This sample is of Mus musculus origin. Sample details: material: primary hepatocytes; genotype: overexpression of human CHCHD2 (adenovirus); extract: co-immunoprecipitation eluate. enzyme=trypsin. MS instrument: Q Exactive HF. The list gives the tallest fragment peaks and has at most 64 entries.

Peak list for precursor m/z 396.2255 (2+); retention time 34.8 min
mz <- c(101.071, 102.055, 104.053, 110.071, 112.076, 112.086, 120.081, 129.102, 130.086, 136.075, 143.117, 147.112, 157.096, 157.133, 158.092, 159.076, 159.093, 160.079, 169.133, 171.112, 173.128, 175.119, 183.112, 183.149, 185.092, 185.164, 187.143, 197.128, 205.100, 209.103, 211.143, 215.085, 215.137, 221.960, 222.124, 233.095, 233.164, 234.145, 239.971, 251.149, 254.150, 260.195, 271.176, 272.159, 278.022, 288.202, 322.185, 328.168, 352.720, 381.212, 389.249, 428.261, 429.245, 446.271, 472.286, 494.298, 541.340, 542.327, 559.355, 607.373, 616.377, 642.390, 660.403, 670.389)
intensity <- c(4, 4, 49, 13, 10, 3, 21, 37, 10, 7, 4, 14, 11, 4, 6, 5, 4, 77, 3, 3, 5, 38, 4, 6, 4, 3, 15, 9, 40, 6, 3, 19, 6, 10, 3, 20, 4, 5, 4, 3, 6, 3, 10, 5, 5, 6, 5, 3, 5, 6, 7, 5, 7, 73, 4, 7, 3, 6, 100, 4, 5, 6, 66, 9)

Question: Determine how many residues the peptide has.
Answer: Residue count: 7.

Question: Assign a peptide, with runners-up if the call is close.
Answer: MTLGTLR
Match confidence: secure, 99%

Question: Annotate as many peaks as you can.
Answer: 175.119 (y1 +R), 288.202 (y2 +L), 389.249 (y3 +T), 446.271 (y4 +G), 559.355 (y5 +L), 660.403 (y6 +T), 233.095 (b2 +MT), 158.092 (y1-NH3), 271.176 (y2-NH3), 428.261 (y4-H2O), 429.245 (y4-NH3), 541.340 (y5-H2O), 542.327 (y5-NH3), 642.390 (y6-H2O), 215.085 (b2-H2O), 328.168 (b3-H2O), 205.100 (a2), 143.117 (LG-CO internal), 159.076 (GT internal), 171.112 (LG internal), 187.143 (TL-CO internal), 197.128 (TL-H2O internal), 215.137 (TL internal), 254.150 (TLG-H2O internal), 272.159 (TLG internal), 104.053 (M immonium), 112.086 (R-NH3 immonium)

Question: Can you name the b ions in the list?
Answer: b2.